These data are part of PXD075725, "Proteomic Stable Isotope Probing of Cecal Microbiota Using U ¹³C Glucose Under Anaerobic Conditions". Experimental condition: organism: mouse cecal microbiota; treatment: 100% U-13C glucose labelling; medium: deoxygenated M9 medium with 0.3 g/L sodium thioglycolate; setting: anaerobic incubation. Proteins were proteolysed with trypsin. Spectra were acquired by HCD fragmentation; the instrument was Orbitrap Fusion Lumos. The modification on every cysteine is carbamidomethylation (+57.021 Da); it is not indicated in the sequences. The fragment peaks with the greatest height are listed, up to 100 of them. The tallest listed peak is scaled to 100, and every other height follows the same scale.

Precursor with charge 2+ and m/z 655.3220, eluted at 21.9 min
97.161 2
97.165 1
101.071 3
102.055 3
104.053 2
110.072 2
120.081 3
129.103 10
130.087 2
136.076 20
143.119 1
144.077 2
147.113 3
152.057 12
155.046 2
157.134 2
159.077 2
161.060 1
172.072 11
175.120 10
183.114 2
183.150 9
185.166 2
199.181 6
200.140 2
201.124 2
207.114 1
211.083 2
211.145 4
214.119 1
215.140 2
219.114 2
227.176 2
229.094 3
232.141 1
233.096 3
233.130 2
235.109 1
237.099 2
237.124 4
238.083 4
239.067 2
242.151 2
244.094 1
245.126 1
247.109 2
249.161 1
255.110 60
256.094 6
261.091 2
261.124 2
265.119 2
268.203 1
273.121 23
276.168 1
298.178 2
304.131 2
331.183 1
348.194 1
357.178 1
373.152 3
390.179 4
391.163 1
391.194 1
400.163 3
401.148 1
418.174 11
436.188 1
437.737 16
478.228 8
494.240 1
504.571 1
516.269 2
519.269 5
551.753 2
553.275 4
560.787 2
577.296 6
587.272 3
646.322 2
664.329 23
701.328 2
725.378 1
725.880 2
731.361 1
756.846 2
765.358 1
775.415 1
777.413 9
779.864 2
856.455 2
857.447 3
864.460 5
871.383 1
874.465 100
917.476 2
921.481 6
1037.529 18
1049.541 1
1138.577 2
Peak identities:
ion	m/z
y1	175.120
y3	391.194
y4	478.228
y5	577.296
y6	664.329
y7	777.413
y8	874.465
y8++	437.737
y9	1037.529
y9++	519.269
y10	1138.577
b2	172.072
b3	273.121
b4	436.188
b6	646.322
y8-H2O	856.455
y8-NH3	857.447
y10-H2O++	560.787
b2-NH3	155.046
b3-H2O	255.110
b3-NH3	256.094
b4-H2O	418.174
a2	144.077
a3	245.126
internal GT	159.077
internal IS-H2O	183.114
internal PI-CO	183.150
internal IS	201.124
internal PI	211.145
internal YP-CO	233.130
internal TY-CO	237.124
internal TY-H2O	247.109
internal YP	261.124
internal TY	265.119
internal PIS	298.178
imm(E)	102.055
imm(Y)	136.076
Assignment: NGTYPISVSSER, secure
Precursor mass error: -1.2 ppm
Explained intensity: 72%
Bond coverage: 9 of 11
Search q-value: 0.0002
Neutral mass: 1308.629 Da
Order taken from the database: N1-G2, S10-E11
Apparently also in the isolation window: MEQGPLTGSYAR/2 at m/z 655.31, with b2 261.091, y5 553.275, y8 864.460, y9 921.481, y10 1049.541